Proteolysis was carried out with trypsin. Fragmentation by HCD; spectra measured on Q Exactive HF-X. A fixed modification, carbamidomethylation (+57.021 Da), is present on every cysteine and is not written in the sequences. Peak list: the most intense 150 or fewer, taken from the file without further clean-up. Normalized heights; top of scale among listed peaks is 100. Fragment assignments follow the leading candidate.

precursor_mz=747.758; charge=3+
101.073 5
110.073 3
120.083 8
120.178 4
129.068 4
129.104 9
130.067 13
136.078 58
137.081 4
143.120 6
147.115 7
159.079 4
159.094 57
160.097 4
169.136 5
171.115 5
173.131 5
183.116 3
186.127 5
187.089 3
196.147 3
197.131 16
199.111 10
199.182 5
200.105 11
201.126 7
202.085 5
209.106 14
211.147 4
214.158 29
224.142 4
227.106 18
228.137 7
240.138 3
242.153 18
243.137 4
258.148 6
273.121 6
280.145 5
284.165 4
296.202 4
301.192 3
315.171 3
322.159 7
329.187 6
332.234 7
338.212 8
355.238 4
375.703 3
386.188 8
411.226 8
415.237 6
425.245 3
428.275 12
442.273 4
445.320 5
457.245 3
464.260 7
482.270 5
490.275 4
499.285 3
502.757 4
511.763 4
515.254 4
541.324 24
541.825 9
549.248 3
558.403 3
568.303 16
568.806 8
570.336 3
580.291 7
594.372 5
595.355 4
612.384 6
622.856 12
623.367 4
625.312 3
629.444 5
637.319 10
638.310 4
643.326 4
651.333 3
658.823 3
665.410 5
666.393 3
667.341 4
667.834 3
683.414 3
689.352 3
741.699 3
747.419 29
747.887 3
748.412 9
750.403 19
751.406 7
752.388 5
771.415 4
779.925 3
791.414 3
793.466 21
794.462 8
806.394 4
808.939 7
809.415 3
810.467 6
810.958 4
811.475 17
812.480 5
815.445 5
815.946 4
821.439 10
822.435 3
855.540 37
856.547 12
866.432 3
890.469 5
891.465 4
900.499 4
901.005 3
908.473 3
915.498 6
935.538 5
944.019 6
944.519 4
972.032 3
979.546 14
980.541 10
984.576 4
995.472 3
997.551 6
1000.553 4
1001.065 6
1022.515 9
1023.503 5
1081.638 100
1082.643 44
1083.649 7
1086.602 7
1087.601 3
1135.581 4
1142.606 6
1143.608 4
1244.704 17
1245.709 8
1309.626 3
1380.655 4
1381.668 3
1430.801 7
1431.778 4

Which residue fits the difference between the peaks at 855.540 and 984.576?
gap=129.036; residue=glutamate (E); residue mass=129.043

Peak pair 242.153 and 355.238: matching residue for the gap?
Taking the difference yields 113.085, in agreement with leucine or isoleucine (L/I), residue mass 113.084.

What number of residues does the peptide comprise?
Length: 20 residues.

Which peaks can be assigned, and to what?
- 147.115: y1 +K
- 332.234: y3 +GK
- 445.320: y4 +I
- 558.403: y5 +L
- 629.444: y6 +A
- 855.540: y8 +PE
- 428.275: y8++
- 984.576: y9 +E
- 1081.638: y10 +P
- 541.324: y10++
- 1244.704: y11 +Y
- 622.856: y11++
- 1430.801: y12 +W
- 779.925: y13++ +Q
- 815.445: y14++ +A
- 900.499: y16++ +GI
- 944.019: y17++ +S
- 1000.553: y18++ +L
- 242.153: b2 +QI
- 355.238: b3 +L
- 442.273: b4 +S
- 612.384: b6 +GI
- 683.414: b7 +A
- 811.475: b8 +Q
- 997.551: b9 +W
- 129.104: y1-H2O
- 771.415: y13-NH3++
- 224.142: b2-H2O
- 338.212: b3-NH3
- 425.245: b4-NH3
- 482.270: b5-NH3
- 594.372: b6-H2O
- 595.355: b6-NH3
- 665.410: b7-H2O
- 666.393: b7-NH3
- 793.466: b8-H2O
- 979.546: b9-H2O
- 1142.606: b10-H2O
- 101.073: a1
- 214.158: a2
- 143.120: GI-CO internal
- 171.115: GI internal
- 173.131: LS-CO internal
- 183.116: LS-H2O internal
- 186.127: GK internal
- 199.111: PE-CO internal
- 200.105: AQ internal
- 201.126: LS internal
- 227.106: PE internal
- 240.138: LSG-H2O internal
- 258.148: LSG internal
- 329.187: SGIA internal
- 386.188: AQW internal
- 411.226: PEAL internal
- 549.248: AQWY internal
- 136.078: Imm-Y
- 159.094: Imm-W
- 137.081: Imm-Y isotope
- 160.097: Imm-W isotope
- 541.825: y10++ isotope
- 812.480: b8 isotope
- 815.946: y14++ isotope
- 856.547: y8 isotope
- 901.005: y16++ isotope
- 944.519: y17++ isotope
- 980.541: b9-H2O isotope
- 1082.643: y10 isotope
- 1083.649: y10 2nd isotope
- 1143.608: b10-H2O isotope
- 1245.709: y11 isotope

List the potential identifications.
QILSGIAQWYPEPEALIGKK
Est. probability: 99%
Could also be: none

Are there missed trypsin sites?
The count is 1, after K19.